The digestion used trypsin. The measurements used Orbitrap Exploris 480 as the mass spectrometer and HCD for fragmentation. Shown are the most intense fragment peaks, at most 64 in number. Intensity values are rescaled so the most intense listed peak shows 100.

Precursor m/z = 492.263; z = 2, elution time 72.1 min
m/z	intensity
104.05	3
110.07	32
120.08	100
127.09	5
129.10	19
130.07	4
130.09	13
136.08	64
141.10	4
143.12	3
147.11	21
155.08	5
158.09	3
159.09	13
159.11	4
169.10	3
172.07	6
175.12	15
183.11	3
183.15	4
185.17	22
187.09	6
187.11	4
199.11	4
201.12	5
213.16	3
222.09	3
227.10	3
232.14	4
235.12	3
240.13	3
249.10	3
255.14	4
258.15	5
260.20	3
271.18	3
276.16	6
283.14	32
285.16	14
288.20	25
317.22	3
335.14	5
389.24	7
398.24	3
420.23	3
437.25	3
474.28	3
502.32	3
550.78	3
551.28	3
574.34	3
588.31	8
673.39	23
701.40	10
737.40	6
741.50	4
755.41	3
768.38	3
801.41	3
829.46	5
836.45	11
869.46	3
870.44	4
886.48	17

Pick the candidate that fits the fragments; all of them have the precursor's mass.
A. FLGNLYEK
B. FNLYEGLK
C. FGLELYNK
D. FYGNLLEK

D; FYGNLLEK.

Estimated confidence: secure
Fragment assignments: imm. F 120.08, y1-H2O 129.10, y1-NH3 130.09, imm. Y 136.08, y1 147.11, int(GN) 172.07, y2-H2O 258.15, y2 276.16, a2 283.14, int(GNL) 285.16, int(YGN) 335.14, y3 389.24, int(GNLL) 398.24, y4 502.32, y6 673.39, y7 836.45